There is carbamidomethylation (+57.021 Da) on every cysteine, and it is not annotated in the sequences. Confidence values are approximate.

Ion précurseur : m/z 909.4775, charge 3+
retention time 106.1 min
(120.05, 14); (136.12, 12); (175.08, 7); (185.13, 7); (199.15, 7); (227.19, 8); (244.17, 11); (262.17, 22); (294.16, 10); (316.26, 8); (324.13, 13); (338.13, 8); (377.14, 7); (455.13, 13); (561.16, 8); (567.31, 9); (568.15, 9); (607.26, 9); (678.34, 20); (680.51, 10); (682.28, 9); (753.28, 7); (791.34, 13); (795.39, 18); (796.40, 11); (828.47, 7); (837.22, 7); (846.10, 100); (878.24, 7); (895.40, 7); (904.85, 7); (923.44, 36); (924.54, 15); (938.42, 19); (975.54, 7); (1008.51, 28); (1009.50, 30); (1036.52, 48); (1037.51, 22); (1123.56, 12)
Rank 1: RIPVTLDQIPPEMINAFIATEDSR
Assignment confidence: 99%
Modifications: none | Formula: C120H196N32O38S | Monoisotopic mass: 2725.4109 Da | Precursor mass error: -0.1 ppm | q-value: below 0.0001
Peak assignments:
(120.05, 14) "F immonium"; (136.12, 12) "?"; (175.08, 7) "y1"; (185.13, 7) "?"; (199.15, 7) "?"; (227.19, 8) "?"; (244.17, 11) "y2-H2O"; (262.17, 22) "y2"; (294.16, 10) "?"; (316.26, 8) "?"; (324.13, 13) "?"; (338.13, 8) "?"; (377.14, 7) "y3"; (455.13, 13) "?"; (561.16, 8) "?"; (567.31, 9) "b5"; (568.15, 9) "?"; (607.26, 9) "y5"; (678.34, 20) "y6"; (680.51, 10) "b6 or b12^2"; (682.28, 9) "?"; (753.28, 7) "?"; (791.34, 13) "y7"; (795.39, 18) "b7"; (796.40, 11) "b7 13C"; (828.47, 7) "?"; (837.22, 7) "?"; (846.10, 100) "y15^2"; (878.24, 7) "?"; (895.40, 7) "?"; (904.85, 7) "?"; (923.44, 36) "b8"; (924.54, 15) "b8 13C"; (938.42, 19) "y8"; (975.54, 7) "?"; (1008.51, 28) "a9"; (1009.50, 30) "y9"; (1036.52, 48) "b9"; (1037.51, 22) "b9 13C"; (1123.56, 12) "y10"

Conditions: This one is from Salmonella phage SPN3US. Recorded for this sample: material: cells; medium: M9CA medium with glucose. The digestion used trypsin. The data come from Orbitrap Fusion Lumos. Low-resolution MS/MS; allow 0.5 m/z on fragment masses.